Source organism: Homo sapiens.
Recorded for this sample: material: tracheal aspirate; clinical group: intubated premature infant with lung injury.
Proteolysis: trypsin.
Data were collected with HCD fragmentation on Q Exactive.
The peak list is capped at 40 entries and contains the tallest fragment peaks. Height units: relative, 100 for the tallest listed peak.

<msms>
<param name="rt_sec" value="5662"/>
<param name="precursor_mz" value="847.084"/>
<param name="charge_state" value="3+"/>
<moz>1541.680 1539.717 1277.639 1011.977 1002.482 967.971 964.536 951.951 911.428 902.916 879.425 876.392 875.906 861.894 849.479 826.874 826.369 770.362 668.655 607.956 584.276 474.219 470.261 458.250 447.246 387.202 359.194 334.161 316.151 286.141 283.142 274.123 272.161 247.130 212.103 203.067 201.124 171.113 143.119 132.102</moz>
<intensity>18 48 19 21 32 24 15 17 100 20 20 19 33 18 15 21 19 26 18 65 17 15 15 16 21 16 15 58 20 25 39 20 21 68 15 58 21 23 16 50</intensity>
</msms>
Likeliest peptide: VADALTNAVAHVDDM[Oxidation]PNALSALSDL (98%)
Modifications: oxidation on M15 | Elemental formula: C107H175N29O40S | Matched intensity: 67% | Bonds covered: 11 of 24 | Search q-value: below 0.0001 | Protein: Hemoglobin subunit alpha (HBA1, P69905) | Residues: 63-87 | Organism: Homo sapiens | Peptide ends: one end was not made by the enzyme
Annotated peaks:
- 132.102: y1
- 143.119: a2
- 171.113: b2
- 201.124: int(LS)
- 203.067: int(SD)
- 212.103: int(PN)
- 247.130: y2
- 272.161: int(ALS)
- 283.142: int(PNA)
- 286.141: b3
- 316.151: y3-18
- 334.161: y3
- 359.194: int(SALS)
- 447.246: y4
- 470.261: b5
- 770.362: b15^2+
- 875.906: b17^2+
- 902.916: b18-17^2+
- 911.428: b18^2+
- 967.971: b19^2+
- 1002.482: b20-18^2+
- 1539.717: b15